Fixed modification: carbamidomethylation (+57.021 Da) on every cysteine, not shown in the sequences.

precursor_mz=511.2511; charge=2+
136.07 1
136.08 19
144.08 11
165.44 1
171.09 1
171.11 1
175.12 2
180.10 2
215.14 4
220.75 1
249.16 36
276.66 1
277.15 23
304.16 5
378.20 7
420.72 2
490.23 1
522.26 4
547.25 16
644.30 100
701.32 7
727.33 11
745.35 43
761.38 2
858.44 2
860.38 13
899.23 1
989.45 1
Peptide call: YLTPGGEER
Confidence: very strong, 99%
Modified residues: none; Molecular formula: C44H68N12O16; Theoretical neutral mass: 1020.4876 Da; Explained intensity: 85%; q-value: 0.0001; Source protein: Aminopeptidase (LOC113501529, A0A7E5WDK4); Order taken from the database: G6-E7
Annotated peaks:
136.08	Imm-Y
175.12	y1
215.14	LT internal
249.16	a2
277.15	b2
304.16	y2
378.20	b3
420.72	y8-H2O++
490.23	y4
547.25	y5
644.30	y6
727.33	y7-H2O
745.35	y7
858.44	y8

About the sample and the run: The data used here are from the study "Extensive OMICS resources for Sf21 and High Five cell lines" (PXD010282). The study's record names Spodoptera frugiperda and Trichoplusia ni. The sample: strain: High Five; material: cells; extract: tryptic peptides, high pH reversed-phase prefractionated; method: MaxQuant Andromeda peak list, HCD FTMS. The protease used was trypsin. Fragment peaks have been charge-reduced to 1+ wherever their charge could be determined.